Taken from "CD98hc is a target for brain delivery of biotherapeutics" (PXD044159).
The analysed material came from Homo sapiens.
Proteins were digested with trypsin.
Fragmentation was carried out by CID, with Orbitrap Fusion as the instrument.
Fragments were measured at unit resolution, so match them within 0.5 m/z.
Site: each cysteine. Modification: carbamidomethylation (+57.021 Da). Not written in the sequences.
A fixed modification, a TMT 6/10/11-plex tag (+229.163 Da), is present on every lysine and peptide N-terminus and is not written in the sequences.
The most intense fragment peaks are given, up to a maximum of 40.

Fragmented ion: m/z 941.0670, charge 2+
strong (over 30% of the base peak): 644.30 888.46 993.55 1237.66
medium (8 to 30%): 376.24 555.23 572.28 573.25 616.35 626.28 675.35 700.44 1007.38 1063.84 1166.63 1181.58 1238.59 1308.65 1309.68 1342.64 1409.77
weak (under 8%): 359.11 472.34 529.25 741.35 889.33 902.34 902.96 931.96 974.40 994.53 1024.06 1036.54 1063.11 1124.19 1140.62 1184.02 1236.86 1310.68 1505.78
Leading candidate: ELTAPFPPVGAPVK (99%)
PTMs: only the fixed ones
Calculated monoisotopic mass: 1880.1177 Da
Mass error: +0.9 ppm
Protein's organism: Homo sapiens
Termini: one end was not made by the enzyme
Fragment ions:
b1 359.11
y1 376.24
b2 472.34
b3-H2O 555.23
y3 572.28
b3 573.25
a4 616.35
b4-H2O 626.28
b4 644.30
y5 700.44
b5 741.35
b6 888.46
b6 isotope 889.33
parent-H2O++ 931.96
y8 993.55
y8 isotope 994.53
y9 1140.62
b9 1181.58
y10 1237.66
y11 1308.65
b11 1309.68
b11 isotope 1310.68
y12 1409.77